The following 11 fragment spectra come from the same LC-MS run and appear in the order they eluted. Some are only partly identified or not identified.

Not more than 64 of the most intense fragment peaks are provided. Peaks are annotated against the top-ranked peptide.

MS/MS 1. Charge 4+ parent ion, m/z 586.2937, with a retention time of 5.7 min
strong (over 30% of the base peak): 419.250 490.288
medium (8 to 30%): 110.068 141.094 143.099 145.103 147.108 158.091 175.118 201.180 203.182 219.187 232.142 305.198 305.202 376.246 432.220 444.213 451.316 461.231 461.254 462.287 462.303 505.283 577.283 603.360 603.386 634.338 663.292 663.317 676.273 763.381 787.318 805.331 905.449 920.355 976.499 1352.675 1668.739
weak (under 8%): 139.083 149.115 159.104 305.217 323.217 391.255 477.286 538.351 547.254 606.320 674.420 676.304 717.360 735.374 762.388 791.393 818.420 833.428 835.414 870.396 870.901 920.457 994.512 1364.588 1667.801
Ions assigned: [(175.118, "y1"), (232.142, "y2"), (432.220, "y4"), (547.254, "y5"), (805.331, "y7"), (920.355, "y8"), (1352.675, "y9"), (1668.739, "y13"), (870.396, "y14²⁺"), (419.250, "b1"), (490.288, "b2"), (603.386, "b3"), (674.420, "b4"), (158.091, "y1-NH3"), (787.318, "y7-H2O"), (391.255, "a1"), (462.303, "a2"), (870.901, "y14²⁺ 13C")]
Interpretation: [iTRAQ8plex]-NALASGGDK[iTRAQ8plex]DEEDAEGR [0.99]
Explained intensity: 42%

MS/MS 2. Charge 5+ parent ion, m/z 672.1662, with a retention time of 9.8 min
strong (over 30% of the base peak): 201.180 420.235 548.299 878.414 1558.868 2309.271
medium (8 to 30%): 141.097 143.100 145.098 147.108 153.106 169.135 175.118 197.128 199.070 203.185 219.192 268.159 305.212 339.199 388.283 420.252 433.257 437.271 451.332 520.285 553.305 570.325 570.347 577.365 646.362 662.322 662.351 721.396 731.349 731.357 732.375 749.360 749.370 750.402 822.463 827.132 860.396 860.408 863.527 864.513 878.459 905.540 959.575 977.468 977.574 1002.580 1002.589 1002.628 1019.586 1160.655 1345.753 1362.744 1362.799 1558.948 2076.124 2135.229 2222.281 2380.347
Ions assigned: [(175.118, "y1"), (570.325, "y6"), (1019.586, "y10"), (646.362, "y13²⁺"), (1362.744, "y14"), (1558.868, "y16"), (2135.229, "y19"), (2222.281, "y20"), (2309.271, "y21"), (2380.347, "y22"), (827.132, "y23³⁺"), (420.235, "b1"), (548.299, "b2"), (662.351, "b3"), (749.370, "b4"), (878.414, "b5"), (977.468, "b6"), (553.305, "y6-NH3"), (905.540, "y9-NH3"), (1002.580, "y10-NH3"), (1345.753, "y14-NH3"), (731.357, "b4-H2O"), (860.408, "b5-H2O"), (197.128, "internal PV"), (339.199, "internal PVAA"), (305.212, "intact tag")]
Interpretation: [iTRAQ8plex]-DQNSEVASSSGK[iTRAQ8plex]PVAASNPPVRPAGLGR [0.99]
Explained intensity: 53%

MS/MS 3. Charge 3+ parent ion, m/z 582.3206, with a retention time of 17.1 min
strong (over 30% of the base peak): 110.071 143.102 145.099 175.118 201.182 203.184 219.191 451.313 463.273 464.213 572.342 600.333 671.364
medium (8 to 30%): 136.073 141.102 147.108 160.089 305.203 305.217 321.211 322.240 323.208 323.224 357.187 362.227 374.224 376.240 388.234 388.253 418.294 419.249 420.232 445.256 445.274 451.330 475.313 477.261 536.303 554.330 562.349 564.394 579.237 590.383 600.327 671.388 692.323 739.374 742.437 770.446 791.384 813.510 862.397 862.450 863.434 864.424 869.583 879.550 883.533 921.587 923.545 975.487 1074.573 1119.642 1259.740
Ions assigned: [(175.118, "y1"), (464.213, "y4"), (579.237, "y5"), (692.323, "y6"), (791.384, "y7"), (1074.573, "y10"), (362.227, "b1"), (463.273, "b2"), (600.333, "b3"), (671.388, "b4"), (770.446, "b5"), (883.533, "b6"), (445.274, "b2-H2O"), (572.342, "a3"), (110.071, "imm(H)")]
Interpretation: [iTRAQ8plex]-GTHAVIAVIDSSDR [0.99]
Explained intensity: 35%

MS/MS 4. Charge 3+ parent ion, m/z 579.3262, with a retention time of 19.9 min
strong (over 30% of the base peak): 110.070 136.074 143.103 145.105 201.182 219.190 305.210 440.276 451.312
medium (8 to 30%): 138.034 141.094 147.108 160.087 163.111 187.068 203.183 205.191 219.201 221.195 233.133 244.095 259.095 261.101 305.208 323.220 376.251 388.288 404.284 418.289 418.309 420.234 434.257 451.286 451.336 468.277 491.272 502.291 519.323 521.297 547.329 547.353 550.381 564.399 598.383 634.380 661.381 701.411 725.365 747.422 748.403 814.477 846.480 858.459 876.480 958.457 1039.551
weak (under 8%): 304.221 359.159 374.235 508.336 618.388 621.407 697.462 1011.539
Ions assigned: [(451.312, "y1"), (598.383, "y2"), (697.462, "y3"), (418.289, "b1"), (547.329, "b2"), (661.381, "b3"), (748.403, "b4"), (876.480, "b5"), (1039.551, "b6"), (858.459, "b5-H2O"), (1011.539, "a6"), (136.074, "imm(Y)"), (305.210, "intact tag")]
Interpretation: [iTRAQ8plex]-IENSQYVFK[iTRAQ8plex] [0.90]
Explained intensity: 26%

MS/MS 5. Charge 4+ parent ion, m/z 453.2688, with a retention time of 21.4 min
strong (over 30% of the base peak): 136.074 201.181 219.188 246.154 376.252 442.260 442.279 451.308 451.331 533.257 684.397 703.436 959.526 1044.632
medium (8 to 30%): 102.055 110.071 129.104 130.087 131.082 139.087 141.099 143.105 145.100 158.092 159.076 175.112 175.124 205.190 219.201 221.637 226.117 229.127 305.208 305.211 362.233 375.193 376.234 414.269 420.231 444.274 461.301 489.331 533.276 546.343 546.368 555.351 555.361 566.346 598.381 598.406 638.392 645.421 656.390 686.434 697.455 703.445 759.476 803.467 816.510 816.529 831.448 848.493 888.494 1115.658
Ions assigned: [(598.381, "y2"), (697.455, "y3"), (376.252, "b1"), (489.331, "b2"), (645.421, "b4"), (759.476, "b5"), (888.494, "b6"), (102.055, "imm(E)"), (305.211, "intact tag")]
Interpretation: [iTRAQ8plex]-ALGVNEPQVFK[iTRAQ8plex] [0.90]
Explained intensity: 11%

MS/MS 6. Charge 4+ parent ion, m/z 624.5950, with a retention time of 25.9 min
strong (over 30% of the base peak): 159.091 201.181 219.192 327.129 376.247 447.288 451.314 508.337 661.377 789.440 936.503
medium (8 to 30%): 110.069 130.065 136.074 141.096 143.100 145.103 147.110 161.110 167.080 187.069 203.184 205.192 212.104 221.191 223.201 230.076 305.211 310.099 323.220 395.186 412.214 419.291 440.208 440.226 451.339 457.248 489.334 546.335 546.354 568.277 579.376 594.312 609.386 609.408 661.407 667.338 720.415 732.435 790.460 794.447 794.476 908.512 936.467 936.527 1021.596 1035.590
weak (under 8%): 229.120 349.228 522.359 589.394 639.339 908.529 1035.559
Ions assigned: [(451.314, "y1"), (508.337, "y2"), (609.386, "y3"), (794.476, "y5"), (1021.596, "y7"), (376.247, "b1"), (447.288, "b2"), (546.354, "b3"), (661.377, "b4"), (789.440, "b6"), (936.503, "b7"), (1035.590, "b8"), (720.415, "y4-NH3"), (419.291, "a2"), (908.512, "a7"), (327.129, "internal PND"), (667.338, "internal PNDLQV"), (305.211, "intact tag")]
Interpretation: [iTRAQ8plex]-AAVDAGFVPNDLQVGQTGK[iTRAQ8plex] [0.99]
Explained intensity: 49%

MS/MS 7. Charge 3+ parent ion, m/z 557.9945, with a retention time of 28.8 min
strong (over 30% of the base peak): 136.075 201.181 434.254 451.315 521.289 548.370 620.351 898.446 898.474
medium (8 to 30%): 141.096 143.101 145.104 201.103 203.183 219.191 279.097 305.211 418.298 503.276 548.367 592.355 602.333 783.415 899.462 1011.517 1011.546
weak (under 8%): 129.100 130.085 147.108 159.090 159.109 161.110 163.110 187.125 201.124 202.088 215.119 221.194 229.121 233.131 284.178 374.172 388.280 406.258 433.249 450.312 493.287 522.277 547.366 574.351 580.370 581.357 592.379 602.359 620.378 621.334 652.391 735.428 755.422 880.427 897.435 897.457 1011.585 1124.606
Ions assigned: [(451.315, "y1"), (548.370, "y2"), (434.254, "b1"), (521.289, "b2"), (620.351, "b3"), (783.415, "b4"), (898.446, "b5"), (1011.517, "b6"), (1124.606, "b7"), (503.276, "b2-H2O"), (602.333, "b3-H2O"), (880.427, "b5-H2O"), (406.258, "a1"), (493.287, "a2"), (592.355, "a3"), (755.422, "a4"), (279.097, "internal YD"), (136.075, "imm(Y)"), (305.211, "intact tag")]
Interpretation: [iTRAQ8plex]-ESVYDLLPK[iTRAQ8plex] [0.99]
Explained intensity: 59%

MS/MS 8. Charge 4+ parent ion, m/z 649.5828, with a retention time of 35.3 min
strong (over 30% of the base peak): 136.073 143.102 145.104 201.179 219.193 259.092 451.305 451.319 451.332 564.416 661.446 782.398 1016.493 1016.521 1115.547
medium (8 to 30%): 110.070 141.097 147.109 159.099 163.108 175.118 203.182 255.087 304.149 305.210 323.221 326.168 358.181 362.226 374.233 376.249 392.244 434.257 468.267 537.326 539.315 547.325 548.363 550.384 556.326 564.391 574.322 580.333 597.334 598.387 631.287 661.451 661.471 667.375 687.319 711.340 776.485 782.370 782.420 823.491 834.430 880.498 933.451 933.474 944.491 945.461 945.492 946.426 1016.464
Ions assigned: [(451.319, "y1"), (661.451, "y3"), (776.485, "y4"), (392.244, "b1"), (539.315, "b2"), (667.375, "b3"), (782.398, "b4"), (945.461, "b5"), (1016.493, "b6"), (1115.547, "b7"), (326.168, "internal DPL"), (136.073, "imm(Y)")]
Interpretation: [iTRAQ8plex]-SFQDYAVISSNMGDDPLK[iTRAQ8plex] [0.99]
Explained intensity: 25%

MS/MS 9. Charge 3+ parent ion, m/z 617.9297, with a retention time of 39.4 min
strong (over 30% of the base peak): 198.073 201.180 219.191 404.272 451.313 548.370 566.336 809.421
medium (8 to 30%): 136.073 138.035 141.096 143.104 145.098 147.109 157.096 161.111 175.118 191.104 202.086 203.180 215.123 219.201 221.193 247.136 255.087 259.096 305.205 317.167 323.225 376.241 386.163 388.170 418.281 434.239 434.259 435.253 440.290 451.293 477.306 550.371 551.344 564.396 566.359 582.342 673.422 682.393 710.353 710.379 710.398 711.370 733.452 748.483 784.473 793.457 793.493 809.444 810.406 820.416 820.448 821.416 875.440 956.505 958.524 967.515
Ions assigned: [(175.118, "y1"), (875.440, "y7")]
Interpretation: [Acetyl]-GEVASGGGC[Carbamidomethyl]C[Carbamidomethyl]PPMDLFR [0.60] or anything else [0.40]

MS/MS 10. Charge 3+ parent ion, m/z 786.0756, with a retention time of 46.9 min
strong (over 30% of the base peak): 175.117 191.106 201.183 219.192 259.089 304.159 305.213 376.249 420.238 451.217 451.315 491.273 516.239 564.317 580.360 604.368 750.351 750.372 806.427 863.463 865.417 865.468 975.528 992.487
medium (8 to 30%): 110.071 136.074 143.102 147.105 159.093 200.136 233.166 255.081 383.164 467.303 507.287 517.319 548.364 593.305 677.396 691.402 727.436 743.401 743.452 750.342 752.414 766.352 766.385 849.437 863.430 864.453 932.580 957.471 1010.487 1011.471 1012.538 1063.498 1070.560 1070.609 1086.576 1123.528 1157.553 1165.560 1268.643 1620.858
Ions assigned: [(175.117, "y1"), (517.319, "y5"), (975.528, "y10"), (420.238, "b1"), (766.385, "b5"), (1268.643, "b9"), (1070.609, "y11-H2O"), (1123.528, "b8-NH3"), (305.213, "intact tag")]
Interpretation: [iTRAQ8plex]-DGMSAVFQQLSTGNVTAGLR [0.90]
Explained intensity: 15%

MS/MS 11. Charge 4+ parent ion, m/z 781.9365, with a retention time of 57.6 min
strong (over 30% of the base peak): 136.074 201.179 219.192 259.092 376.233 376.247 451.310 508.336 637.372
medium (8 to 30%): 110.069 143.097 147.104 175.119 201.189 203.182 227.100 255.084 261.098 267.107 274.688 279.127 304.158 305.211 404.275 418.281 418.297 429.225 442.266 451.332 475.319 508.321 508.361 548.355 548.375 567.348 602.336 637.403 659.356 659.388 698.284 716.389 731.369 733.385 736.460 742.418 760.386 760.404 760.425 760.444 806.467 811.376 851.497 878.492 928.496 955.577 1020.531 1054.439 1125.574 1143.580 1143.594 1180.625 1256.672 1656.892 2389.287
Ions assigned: [(451.310, "y1"), (508.336, "y2"), (637.372, "y3"), (736.460, "y4"), (1656.892, "y12"), (878.492, "y13²⁺"), (376.247, "b1"), (602.336, "b3"), (659.356, "b4"), (760.404, "b5"), (928.496, "b7"), (1143.594, "b10"), (1256.672, "b11"), (2389.287, "b21"), (742.418, "b5-H2O"), (1125.574, "b10-H2O"), (110.069, "imm(H)"), (305.211, "intact tag")]
Interpretation: [iTRAQ8plex]-APEGTPATGGLLVIIIHEAEDVEGK[iTRAQ8plex] [0.99]
Explained intensity: 34%

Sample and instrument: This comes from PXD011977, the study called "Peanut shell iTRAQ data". The sample derives from Arachis hypogaea. Conditions of this sample: run type: fraction series; material: shell; extract: high-pH reversed-phase peptide fraction; itraq channels: mixed treatment conditions. The enzyme used for digestion was trypsin. Spectra from TripleTOF 5600.